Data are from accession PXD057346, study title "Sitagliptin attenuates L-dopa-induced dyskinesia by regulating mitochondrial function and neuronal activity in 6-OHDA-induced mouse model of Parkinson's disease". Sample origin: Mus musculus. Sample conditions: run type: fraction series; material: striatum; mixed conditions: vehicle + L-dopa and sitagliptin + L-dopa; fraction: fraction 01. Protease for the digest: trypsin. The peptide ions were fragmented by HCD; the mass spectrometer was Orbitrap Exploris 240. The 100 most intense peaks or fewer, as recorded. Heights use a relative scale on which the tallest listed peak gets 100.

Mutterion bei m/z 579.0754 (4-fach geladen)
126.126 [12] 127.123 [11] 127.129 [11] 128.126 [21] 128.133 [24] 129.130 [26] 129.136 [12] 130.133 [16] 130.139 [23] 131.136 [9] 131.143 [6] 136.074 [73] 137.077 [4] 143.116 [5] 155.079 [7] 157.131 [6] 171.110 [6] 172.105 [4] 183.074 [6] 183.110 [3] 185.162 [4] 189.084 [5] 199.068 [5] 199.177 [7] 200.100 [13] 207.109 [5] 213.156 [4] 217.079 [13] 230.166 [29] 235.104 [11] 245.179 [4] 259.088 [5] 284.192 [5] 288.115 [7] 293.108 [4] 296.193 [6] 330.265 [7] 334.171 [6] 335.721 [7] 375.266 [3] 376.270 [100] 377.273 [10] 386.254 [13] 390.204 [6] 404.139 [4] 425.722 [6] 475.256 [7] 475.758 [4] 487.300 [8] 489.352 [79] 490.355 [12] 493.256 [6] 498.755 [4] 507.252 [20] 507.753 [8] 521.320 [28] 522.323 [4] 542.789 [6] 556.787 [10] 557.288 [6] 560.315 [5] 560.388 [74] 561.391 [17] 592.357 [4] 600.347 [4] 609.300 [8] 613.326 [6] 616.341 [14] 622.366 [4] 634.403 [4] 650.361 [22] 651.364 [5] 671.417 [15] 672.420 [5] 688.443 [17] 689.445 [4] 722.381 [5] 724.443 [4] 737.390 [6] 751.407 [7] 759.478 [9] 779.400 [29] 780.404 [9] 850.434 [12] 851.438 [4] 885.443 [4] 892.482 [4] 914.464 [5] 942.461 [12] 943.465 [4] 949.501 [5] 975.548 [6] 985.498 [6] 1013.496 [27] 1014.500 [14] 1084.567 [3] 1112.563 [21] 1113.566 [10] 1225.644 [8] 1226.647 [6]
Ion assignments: 376.270 is y1 +K[TMT6plex]; 489.352 is y2 +I; 245.179 is y2^2; 560.388 is y3 +A; 688.443 is y4 +Q; 759.478 is y5 +A; 975.548 is y7 +SE; 521.320 is b2 +YK[TMT6plex]; 650.361 is b3 +E; 779.400 is b4 +E; 390.204 is b4^2; 942.461 is b5 +Y; 1013.496 is b6 +A; 507.252 is b6^2; 1112.563 is b7 +V; 556.787 is b7^2; 1225.644 is b8 +L; 613.326 is b8^2; 671.417 is y4-NH3; 592.357 is y9-H2O^2; 622.366 is a3; 751.407 is a4; 914.464 is a5; 985.498 is a6; 1084.567 is a7; 143.116 is int AV-CO; 171.110 is int AV; 172.105 is int AQ-CO; 185.162 is int VL-CO; 189.084 is int SE-CO; 199.068 is int SE-H2O; 200.100 is int AQ; 207.109 is int YA-CO; 213.156 is int VL; 217.079 is int SE; 235.104 is int YA; 259.088 is int EE; 284.192 is int AVL; 288.115 is int SEA; 293.108 is int EY; 334.171 is int YAV; 487.300 is int K[TMT6plex]E; 616.341 is int K[TMT6plex]EE; 136.074 is imm(Y); 230.166 is tag ion; 126.126 is reporter ion; 127.123 is reporter ion; 127.129 is reporter ion; 128.126 is reporter ion; 128.133 is reporter ion; 129.130 is reporter ion; 129.136 is reporter ion; 130.133 is reporter ion; 130.139 is reporter ion; 131.136 is reporter ion; 131.143 is reporter ion; 137.077 is imm(Y) M+1; 377.273 is y1 M+1; 490.355 is y2 M+1; 507.753 is b6^2 M+1; 522.323 is b2 M+1; 557.288 is b7^2 M+1; 561.391 is y3 M+1; 651.364 is b3 M+1; 672.420 is y4-NH3 M+1; 689.445 is y4 M+1; 780.404 is b4 M+1; 943.465 is b5 M+1; 1014.500 is b6 M+1; 1113.566 is b7 M+1; 1226.647 is b8 M+1
Sequence: YK[TMT6plex]EEYAVLISEAQAIK[TMT6plex] (confident)
Modifications: a TMT 6/10/11-plex tag on K2 and a TMT 6/10/11-plex tag on K16
Chemical formula: C101[13C]8H175N21[15N]2O31
Mass error: -13.3 ppm
Intensity explained: 86%
Bond coverage: 13 of 15
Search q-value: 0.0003
Taxon: Mus musculus
Measured neutral mass: 2312.272 Da
Residues whose order the peaks leave open: Y1-K2, S10-E11